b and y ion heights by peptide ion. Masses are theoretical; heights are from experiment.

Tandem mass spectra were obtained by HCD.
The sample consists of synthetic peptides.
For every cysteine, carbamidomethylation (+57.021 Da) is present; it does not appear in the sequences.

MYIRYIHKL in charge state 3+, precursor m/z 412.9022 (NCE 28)
> 132.102	10% = y1
> 260.197	37% = y2
> 295.111	4% = b2
> 397.256	12% = y3
> 415.256	11% = y6(2+)
> 471.798	40% = y7(2+)
> 553.329	100% = y8(2+)
> 829.504	3% = y6
> 840.444	5% = b6
> 977.503	3% = b7

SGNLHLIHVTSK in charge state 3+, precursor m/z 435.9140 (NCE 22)
> 145.061	27% = b2
> 147.113	8% = y1
> 234.145	7% = y2
> 259.104	24% = b3
> 286.164	28% = y5(2+)
> 335.193	20% = y3
> 342.706	9% = y6(2+)
> 372.188	8% = b4
> 399.248	22% = y7(2+)
> 434.261	37% = y4
> 436.741	56% = b8(2+)
> 467.777	100% = y8(2+)
> 486.275	12% = b9(2+)
> 509.247	13% = b5
> 524.319	51% = y9(2+)
> 536.799	10% = b10(2+)
> 571.320	36% = y5
> 580.315	18% = b11(2+)
> 581.341	96% = y10(2+)
> 609.851	71% = y11(2+)
> 622.331	11% = b6
> 684.404	14% = y6
> 735.415	15% = b7
> 797.488	10% = y7
> 872.474	3% = b8

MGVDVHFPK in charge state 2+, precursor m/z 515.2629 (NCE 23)
> 147.113	61% = y1
> 189.069	33% = b2
> 244.166	37% = y2
> 288.138	18% = b3
> 391.234	23% = y3
> 403.165	12% = b4
> 421.232	40% = y7(2+)
> 449.743	45% = y8(2+)
> 528.293	18% = y4
> 627.361	24% = y5
> 639.292	13% = b6
> 742.388	58% = y6
> 841.457	25% = y7
> 898.478	100% = y8

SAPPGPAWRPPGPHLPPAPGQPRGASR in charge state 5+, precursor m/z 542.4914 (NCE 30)
> 159.076	9% = b2
> 175.119	3% = y1
> 256.129	1% = b3
> 309.170	2% = y9(3+)
> 365.200	6% = y11(3+)
> 397.551	79% = y12(3+)
> 414.725	1% = y8(2+)
> 463.252	20% = y9(2+)
> 498.770	11% = y10(2+)
> 509.267	1% = b10(2+)
> 539.288	2% = b16(3+)
> 547.297	63% = y11(2+)
> 595.823	100% = y12(2+)
> 596.992	2% = y18(3+)
> 634.830	2% = b13(2+)
> 649.026	2% = y19(3+)
> 652.365	5% = y13(2+)
> 711.052	3% = y20(3+)
> 720.895	1% = y14(2+)
> 734.731	1% = y21(3+)
> 767.082	5% = y22(3+)
> 786.089	8% = y23(3+)
> 818.440	3% = y24(3+)
> 925.496	1% = y9
> 996.533	1% = y10

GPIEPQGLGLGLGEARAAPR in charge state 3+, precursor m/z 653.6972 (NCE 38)
> 155.081	46% = b2
> 175.119	17% = y1
> 268.166	15% = b3
> 272.172	13% = y2
> 321.196	3% = y6(2+)
> 343.209	2% = y3
> 397.208	6% = b4
> 499.281	8% = y10(2+)
> 584.333	24% = y12(2+)
> 622.320	4% = b6
> 640.875	8% = y13(2+)
> 641.384	9% = y6
> 669.386	23% = y14(2+)
> 733.415	15% = y15(2+)
> 781.942	100% = y16(2+)
> 846.463	12% = y17(2+)

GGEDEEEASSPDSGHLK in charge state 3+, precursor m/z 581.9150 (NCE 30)
> 115.050	23% = b2
> 147.113	15% = y1
> 244.093	24% = b3
> 260.197	9% = y2
> 359.120	14% = b4
> 377.198	94% = y7(2+)
> 397.256	3% = y3
> 420.714	27% = y8(2+)
> 454.277	4% = y4
> 464.230	13% = y9(2+)
> 488.162	8% = b5
> 499.749	9% = y10(2+)
> 541.309	23% = y5
> 564.270	15% = y11(2+)
> 617.205	6% = b6
> 628.791	9% = y12(2+)
> 656.336	23% = y6
> 693.313	7% = y13(2+)
> 746.247	8% = b7
> 750.826	19% = y14(2+)
> 753.389	100% = y7
> 815.347	3% = y15(2+)
> 817.285	6% = b8
> 840.421	29% = y8
> 927.453	31% = y9
> 998.490	14% = y10
> 1127.533	5% = y11

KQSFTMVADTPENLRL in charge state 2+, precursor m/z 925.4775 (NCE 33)
> 257.161	25% = b2
> 288.203	9% = y2
> 344.193	11% = b3
> 401.287	6% = y3
> 491.261	9% = b4
> 515.330	17% = y4
> 592.309	7% = b5
> 723.349	11% = b6
> 741.425	39% = y6
> 822.418	10% = b7
> 842.473	100% = y7
> 957.500	23% = y8
> 1008.482	7% = b9
> 1028.537	52% = y9
> 1127.605	40% = y10
> 1258.646	26% = y11
> 1359.694	20% = y12
> 1506.762	8% = y13
> 1593.794	11% = y14